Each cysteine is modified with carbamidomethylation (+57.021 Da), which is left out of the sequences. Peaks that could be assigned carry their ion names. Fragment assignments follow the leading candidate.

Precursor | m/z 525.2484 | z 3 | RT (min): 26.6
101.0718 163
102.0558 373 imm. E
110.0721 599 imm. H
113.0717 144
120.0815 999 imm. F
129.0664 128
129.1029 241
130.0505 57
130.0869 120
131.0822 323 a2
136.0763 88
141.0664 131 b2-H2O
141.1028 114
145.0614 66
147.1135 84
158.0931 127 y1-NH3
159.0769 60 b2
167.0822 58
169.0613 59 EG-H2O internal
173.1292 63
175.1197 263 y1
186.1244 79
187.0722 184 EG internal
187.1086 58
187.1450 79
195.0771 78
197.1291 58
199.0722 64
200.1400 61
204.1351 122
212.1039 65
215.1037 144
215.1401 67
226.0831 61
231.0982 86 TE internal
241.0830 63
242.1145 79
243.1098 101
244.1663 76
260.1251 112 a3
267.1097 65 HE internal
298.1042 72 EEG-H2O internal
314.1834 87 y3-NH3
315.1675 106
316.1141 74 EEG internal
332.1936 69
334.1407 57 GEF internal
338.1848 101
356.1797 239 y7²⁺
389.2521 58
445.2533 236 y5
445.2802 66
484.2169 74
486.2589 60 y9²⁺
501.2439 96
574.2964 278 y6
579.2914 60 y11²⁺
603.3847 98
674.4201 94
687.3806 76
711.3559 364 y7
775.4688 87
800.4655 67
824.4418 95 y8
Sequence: GTEEGEFLHEGGGVR (99%)
Molecular formula: C66H100N20O25
Error: +4.1 ppm
Matched intensity: 58%
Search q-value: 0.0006
From protein: Fibrinogen alpha chain (FGA, A0A3Q2HTG2)
Residues: 18-32
Taxon: Equus caballus
Measured neutral mass: 1572.723 Da
Order not fixed by the main ion series: G1-T2, G5-E6, G11-V14

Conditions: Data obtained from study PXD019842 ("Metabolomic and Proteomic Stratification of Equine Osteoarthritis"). The biological source of the sample is Equus caballus. Experimental condition: material: synovial fluid; extract: native (no depletion). Digestion protease: trypsin. Instrument used: Q Exactive.